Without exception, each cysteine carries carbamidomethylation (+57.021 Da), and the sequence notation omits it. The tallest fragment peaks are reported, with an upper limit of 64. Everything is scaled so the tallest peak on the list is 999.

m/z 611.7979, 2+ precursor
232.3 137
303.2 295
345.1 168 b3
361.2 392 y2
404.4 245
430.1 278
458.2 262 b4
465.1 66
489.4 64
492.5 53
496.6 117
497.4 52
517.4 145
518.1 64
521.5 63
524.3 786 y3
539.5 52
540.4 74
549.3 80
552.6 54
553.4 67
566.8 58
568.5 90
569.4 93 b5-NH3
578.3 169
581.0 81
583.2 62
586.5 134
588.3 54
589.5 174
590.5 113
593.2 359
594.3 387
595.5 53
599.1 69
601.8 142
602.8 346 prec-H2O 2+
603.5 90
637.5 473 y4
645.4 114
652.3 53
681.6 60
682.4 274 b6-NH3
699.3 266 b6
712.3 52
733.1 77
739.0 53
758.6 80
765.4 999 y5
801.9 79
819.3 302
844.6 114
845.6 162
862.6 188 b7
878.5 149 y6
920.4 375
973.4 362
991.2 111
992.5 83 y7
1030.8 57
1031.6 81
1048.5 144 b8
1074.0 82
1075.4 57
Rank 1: DDNIQIYWR
Conf.: 99%
PTMs: none; Chemical formula: C55H79N15O17; Precursor error: +2.8 ppm; Backbone bonds with an ion: 7 of 8; Residues whose order the peaks leave open: none

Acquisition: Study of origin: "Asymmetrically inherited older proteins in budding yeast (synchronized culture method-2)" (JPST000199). The sample was sourced from Saccharomyces cerevisiae. The sample: run type: fraction series; material: mother cells; time: one synchronized cell cycle from virgin G1 cells; fraction: 1. The digesting enzyme was trypsin. The spectra were recorded on LTQ Orbitrap. Fragments were measured at unit resolution, so match them within 0.5 m/z.